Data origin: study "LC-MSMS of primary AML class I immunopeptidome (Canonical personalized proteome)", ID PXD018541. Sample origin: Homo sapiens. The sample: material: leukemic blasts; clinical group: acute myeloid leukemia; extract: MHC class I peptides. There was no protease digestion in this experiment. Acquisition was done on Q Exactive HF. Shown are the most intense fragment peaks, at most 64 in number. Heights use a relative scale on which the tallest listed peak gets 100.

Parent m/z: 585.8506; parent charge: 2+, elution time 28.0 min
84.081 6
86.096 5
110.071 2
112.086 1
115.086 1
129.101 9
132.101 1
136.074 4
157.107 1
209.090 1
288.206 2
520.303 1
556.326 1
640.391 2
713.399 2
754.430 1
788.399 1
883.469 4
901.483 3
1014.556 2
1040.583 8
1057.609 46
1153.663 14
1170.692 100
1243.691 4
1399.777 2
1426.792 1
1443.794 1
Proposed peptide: unknown